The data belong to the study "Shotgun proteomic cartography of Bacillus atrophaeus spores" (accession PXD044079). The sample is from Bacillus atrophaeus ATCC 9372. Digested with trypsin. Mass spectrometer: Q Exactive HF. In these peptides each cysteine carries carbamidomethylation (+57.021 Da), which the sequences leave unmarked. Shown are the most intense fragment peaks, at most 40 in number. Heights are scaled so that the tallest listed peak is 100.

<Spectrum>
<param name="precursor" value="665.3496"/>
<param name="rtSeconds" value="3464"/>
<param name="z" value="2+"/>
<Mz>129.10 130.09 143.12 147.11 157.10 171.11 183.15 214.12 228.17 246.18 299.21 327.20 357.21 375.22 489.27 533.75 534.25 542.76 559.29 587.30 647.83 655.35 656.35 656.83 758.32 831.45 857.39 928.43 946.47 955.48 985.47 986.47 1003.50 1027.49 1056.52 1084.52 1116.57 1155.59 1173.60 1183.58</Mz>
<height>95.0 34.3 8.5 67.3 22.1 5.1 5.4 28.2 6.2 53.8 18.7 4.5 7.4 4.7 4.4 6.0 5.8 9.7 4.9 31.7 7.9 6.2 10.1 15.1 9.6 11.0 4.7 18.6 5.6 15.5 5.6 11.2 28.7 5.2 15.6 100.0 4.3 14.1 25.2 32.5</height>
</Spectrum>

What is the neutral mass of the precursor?
1328.685 Da, obtained as 2 × (m/z − 1.00728).

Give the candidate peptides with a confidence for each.
GVGLGDRWNEVK
Confidence in the match: 99%
Alternative assignments: -

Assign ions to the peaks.
129.10 a2 | 130.09 y1-NH3 | 143.12 int. GL-CO | 147.11 y1 | 157.10 b2 | 171.11 int. GL | 214.12 b3 | 228.17 y2-H2O | 246.18 y2 | 299.21 a4 | 327.20 b4 | 357.21 y3-H2O | 375.22 y3 | 489.27 y4 | 533.75 b10-H2O²⁺ | 534.25 b10-NH3²⁺ | 542.76 b10²⁺ | 587.30 y10²⁺ | 655.35 b7 | 656.35 precursor-H2O²⁺ | 656.83 precursor-NH3²⁺ | 831.45 y6 | 946.47 y7 | 955.48 b9 | 986.47 y8-NH3 | 1003.50 y8 | 1056.52 a10 | 1084.52 b10 | 1116.57 y9 | 1155.59 y10-H2O | 1173.60 y10 | 1183.58 b11

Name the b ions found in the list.
b2, b3, b4, b7, b9, b10 and b11.

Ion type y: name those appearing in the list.
y1, y2, y3, y4, y6, y7, y8, y9 and y10.

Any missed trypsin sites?
Yes; the enzyme missed 1, after R7.

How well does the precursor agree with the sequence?
The calculated m/z equals 665.3491; accordingly, the error equals +0.7 ppm.